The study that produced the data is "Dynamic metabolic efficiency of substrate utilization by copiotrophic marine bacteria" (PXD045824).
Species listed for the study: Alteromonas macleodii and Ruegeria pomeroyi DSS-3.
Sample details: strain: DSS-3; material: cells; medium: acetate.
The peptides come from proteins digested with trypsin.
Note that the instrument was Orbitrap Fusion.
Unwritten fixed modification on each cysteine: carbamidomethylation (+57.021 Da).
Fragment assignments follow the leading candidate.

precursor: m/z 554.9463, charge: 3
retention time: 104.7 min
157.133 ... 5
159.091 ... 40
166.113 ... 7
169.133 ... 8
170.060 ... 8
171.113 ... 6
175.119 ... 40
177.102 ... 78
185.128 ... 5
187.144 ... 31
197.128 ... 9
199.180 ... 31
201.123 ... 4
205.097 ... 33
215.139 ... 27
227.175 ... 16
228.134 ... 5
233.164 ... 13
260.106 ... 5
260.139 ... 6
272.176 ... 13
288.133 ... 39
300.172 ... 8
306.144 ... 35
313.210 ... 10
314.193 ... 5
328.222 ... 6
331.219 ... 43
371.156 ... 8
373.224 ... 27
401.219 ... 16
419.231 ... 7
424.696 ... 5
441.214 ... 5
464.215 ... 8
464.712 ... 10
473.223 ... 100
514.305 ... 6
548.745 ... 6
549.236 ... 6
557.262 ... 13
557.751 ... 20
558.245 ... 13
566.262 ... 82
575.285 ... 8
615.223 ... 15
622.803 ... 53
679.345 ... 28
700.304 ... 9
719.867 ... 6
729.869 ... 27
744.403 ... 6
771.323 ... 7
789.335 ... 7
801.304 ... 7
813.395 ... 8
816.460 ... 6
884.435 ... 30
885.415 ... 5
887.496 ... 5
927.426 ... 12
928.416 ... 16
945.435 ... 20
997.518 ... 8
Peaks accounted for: 473.223 is y(8)(2+); 566.262 is y(9)(2+); 177.102 is a(2); 622.803 is y(10)(2+); 331.219 is y(2); 159.091 is W immonium; 175.119 is y(1); 288.133 is b(3)-18; 306.144 is b(3); 205.097 is b(2); 199.180 is LI-28 internal; 187.144 is TL-28 internal; 679.345 is y(11)(2+); 729.869 is y(12)(2+); 215.139 is TL internal; 557.751 is y(9)-17(2+); 945.435 is y(8); 401.219 is b(4)-18; 928.416 is y(8)-17; 227.175 is LI internal; 615.223 is PTGDED internal; 272.176 is IW-28 internal; 927.426 is y(8)-18; 464.712 is y(8)-17(2+); 313.210 is y(2)-18; 197.128 is TL-18 internal; 575.285 is y(4); 464.215 is y(8)-18(2+); 300.172 is IW internal; 371.156 is PTGD internal; 166.113 is y(2)(2+); 419.231 is b(4); 328.222 is TLI internal; 514.305 is b(5)-18; 424.696 is y(7)(2+); 314.193 is y(2)-17
ID: GFTLIWPTGDEDRR
Certainty: 0.99
Mods: none
Molecular formula: C74H111N21O23
Calculated mass: 1661.8162 Da
Intensity explained: 79%
Backbone bonds with an ion: 9 of 13
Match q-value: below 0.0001
From protein: Peptidoglycan binding domain protein (SPO1354, Q5LTQ9)
Position in protein: 387-400
Residues whose order the peaks leave open: G1-F2, T8-D10, E11-D12